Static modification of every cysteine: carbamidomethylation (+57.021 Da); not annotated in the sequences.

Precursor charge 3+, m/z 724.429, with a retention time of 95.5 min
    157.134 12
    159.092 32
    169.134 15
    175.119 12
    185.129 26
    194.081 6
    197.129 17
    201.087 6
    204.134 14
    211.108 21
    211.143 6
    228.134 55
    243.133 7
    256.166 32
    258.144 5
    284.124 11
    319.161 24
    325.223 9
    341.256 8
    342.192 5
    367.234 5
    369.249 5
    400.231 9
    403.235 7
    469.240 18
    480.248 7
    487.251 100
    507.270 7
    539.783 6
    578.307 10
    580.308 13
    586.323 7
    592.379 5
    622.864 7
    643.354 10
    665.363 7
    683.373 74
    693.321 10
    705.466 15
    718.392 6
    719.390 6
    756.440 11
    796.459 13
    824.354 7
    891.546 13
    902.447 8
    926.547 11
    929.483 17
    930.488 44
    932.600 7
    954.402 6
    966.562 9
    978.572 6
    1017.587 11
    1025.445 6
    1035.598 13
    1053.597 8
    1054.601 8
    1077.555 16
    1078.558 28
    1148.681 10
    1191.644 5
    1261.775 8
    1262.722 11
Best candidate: VQPVKPVALWSGLLPVPAN(deam)GK (confidence 99%)
Calculated mass: 2170.2514 Da; Share of listed intensity explained: 57%; Cleavages seen: 12 of 20; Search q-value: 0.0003; Protein match: Alpha-2-macroglobulin (MXAN_2417, Q1D9N6); Protein's organism: Myxococcus xanthus
Fragment ions:
* 157.134 = int AL-CO
* 159.092 = imm W
* 169.134 = int PV-CO
* 185.129 = int AL
* 197.129 = int PV
* 204.134 = y2
* 211.108 = b2-NH3
* 211.143 = int LP
* 228.134 = b2
* 258.144 = int SGL
* 284.124 = int PAN(deam)
* 319.161 = y3
* 325.223 = int PVK
* 342.192 = y7++
* 480.248 = int PVPAN(deam)
* 487.251 = y5
* 586.323 = y6
* 592.379 = int PVKPVA
* 622.864 = b12-H2O++
* 683.373 = y7
* 796.459 = y8
* 891.546 = b17++
* 932.600 = b9
* 966.562 = y10
* 1035.598 = y11-H2O
* 1053.597 = y11
* 1054.601 = y11 13C
* 1262.722 = b12

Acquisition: The sample material stems from Myxococcus xanthus DK 1622. Sample conditions: strain: DK1622 derivative. Proteolysis was carried out with trypsin. Spectra from Q Exactive.